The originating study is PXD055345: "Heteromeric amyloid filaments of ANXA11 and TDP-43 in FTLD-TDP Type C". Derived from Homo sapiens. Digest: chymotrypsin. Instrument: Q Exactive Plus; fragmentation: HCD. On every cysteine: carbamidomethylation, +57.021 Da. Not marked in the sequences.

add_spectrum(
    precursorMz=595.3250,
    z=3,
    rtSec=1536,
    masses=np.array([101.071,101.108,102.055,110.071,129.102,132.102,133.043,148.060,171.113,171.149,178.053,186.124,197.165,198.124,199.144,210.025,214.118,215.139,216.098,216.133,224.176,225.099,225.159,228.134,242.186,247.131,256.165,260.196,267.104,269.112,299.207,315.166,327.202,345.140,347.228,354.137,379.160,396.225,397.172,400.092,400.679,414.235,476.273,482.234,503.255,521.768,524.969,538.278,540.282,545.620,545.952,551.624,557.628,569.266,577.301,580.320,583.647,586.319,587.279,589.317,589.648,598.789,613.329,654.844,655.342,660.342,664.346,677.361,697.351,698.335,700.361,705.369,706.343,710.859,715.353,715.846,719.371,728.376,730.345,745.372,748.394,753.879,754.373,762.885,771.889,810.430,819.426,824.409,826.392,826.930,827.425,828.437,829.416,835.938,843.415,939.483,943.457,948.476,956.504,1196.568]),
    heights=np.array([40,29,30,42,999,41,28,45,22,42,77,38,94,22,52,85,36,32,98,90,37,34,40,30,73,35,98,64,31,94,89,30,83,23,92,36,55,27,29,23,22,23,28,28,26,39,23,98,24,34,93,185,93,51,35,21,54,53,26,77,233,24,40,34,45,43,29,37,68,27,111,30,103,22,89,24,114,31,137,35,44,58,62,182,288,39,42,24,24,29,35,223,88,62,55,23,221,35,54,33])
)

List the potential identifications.
1) KLSQEEQLKSHESKL | confident

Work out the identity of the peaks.
101.07 immonium Q
101.11 a1
102.06 immonium E
110.07 immonium H
132.10 y1
224.18 b2-H2O
225.16 b2-NH3
242.19 b2
260.20 y2
345.14 int(SQE)
347.23 y3
476.27 y4
482.23 int(KSHE)
586.32 b5
589.32 p-H2O+++
589.65 p-NH3+++
613.33 y5
654.84 b11++
655.34 y11-H2O++
664.35 y11++
697.35 b6-H2O
698.34 b6-NH3
700.36 y6
710.86 b12-NH3++
719.37 b12++
728.38 y12++
753.88 b13-H2O++
754.37 b13-NH3++
762.89 b13++
771.89 y13++
819.43 y14-H2O++
826.39 b7-NH3
826.93 b14++
827.43 b14++ isotope
828.44 y14++
843.42 b7
939.48 b8-NH3
956.50 b8

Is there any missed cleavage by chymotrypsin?
Yes, 2: after L2 and L8.